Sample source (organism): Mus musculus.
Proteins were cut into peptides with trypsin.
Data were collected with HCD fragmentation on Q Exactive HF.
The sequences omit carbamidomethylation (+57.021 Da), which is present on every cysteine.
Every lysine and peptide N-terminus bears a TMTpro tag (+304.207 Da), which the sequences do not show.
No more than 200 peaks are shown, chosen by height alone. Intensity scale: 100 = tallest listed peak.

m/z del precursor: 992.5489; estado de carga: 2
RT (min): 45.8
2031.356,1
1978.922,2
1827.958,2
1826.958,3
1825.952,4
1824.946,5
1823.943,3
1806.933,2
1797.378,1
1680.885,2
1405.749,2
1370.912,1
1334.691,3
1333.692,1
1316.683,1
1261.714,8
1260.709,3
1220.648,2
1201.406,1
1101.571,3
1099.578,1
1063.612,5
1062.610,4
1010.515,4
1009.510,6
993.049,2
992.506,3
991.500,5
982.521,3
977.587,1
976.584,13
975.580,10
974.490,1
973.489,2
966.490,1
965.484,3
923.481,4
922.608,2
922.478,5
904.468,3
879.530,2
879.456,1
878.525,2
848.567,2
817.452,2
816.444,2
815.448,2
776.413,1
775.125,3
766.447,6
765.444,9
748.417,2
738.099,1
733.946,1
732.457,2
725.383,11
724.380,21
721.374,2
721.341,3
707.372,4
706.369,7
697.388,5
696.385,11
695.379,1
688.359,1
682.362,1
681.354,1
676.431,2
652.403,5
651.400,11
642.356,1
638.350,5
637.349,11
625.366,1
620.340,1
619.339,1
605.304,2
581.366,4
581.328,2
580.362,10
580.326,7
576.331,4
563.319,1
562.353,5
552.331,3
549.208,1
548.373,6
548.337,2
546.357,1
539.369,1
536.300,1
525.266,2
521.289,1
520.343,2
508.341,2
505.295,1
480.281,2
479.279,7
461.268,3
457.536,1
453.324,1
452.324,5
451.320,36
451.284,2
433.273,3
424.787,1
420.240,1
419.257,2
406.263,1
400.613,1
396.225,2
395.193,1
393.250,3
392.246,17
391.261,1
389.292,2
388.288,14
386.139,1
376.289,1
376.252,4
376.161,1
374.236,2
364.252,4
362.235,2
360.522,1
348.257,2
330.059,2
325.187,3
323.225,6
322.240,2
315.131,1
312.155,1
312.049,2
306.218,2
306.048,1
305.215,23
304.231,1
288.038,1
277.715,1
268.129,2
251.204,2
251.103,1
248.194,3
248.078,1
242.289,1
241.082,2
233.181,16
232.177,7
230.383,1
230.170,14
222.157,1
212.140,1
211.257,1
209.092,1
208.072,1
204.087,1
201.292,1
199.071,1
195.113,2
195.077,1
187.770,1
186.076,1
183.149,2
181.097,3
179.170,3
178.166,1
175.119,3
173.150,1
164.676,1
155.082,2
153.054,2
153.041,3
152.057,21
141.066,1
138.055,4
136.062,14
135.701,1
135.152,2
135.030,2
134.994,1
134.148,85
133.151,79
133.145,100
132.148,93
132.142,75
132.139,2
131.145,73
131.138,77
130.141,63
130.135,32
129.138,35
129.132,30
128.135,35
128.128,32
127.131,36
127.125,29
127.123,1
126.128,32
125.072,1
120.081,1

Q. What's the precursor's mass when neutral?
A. Multiplying (m/z − 1.00728) by 2 gives a neutral mass of 1983.083 Da.

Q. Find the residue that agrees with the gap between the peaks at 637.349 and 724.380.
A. For a gap of 87.031, the match is serine (S), with residue mass 87.032.

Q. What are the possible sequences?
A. SSTGSPTSPINAEK
Reliability: 0.99

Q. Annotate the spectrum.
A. 126.128 reporter, 127.123 reporter, 127.125 reporter, 127.131 reporter, 128.128 reporter, 128.135 reporter, 129.132 reporter, 129.138 reporter, 130.135 reporter, 130.141 reporter, 131.138 reporter, 131.145 reporter, 132.139 reporter, 132.142 reporter, 132.148 reporter, 133.145 reporter, 133.151 reporter, 134.148 reporter, 135.152 reporter, 305.215 intact tag, 306.218 intact tag M+1, 315.131 int. NAE, 325.187 int. PIN, 364.252 a1, 392.246 b1, 393.250 b1 M+1, 396.225 int. PINA, 451.284 a2, 451.320 y1, 452.324 y1 M+1, 453.324 y1 M+2, 461.268 b2-H2O, 479.279 b2, 480.281 b2 M+1, 525.266 int. PINAE, 552.331 a3, 562.353 y2-H2O, 580.326 b3, 580.362 y2, 581.328 b3 M+1, 581.366 y2 M+1, 619.339 b4-H2O, 637.349 b4, 638.350 b4 M+1, 651.400 y3, 652.403 y3 M+1, 696.385 a5, 697.388 a5 M+1, 706.369 b5-H2O, 707.372 b5-H2O M+1, 724.380 b5, 725.383 b5 M+1, 748.417 y4-NH3, 765.444 y4, 766.447 y4 M+1, 878.525 y5, 879.530 y5 M+1, 904.468 b7-H2O, 922.478 b7, 923.481 b7 M+1, 975.580 y6, 1009.510 b8, 1010.515 b8 M+1, 1062.610 y7, 1063.612 y7 M+1, 1260.709 y9, 1333.692 b11

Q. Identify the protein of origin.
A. Myosin light chain kinase, smooth muscle (Mylk, Q6PDN3), residues 1794 to 1807 (shared; other genes: 1).

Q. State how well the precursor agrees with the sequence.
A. With a calculated m/z of 992.5458, the error comes to +3.2 ppm.

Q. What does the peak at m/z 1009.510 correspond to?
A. At m/z 1009.510: b8, corresponding to the first 8 residues (SSTGSPTS), charge 1+.

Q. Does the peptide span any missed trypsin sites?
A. No, none.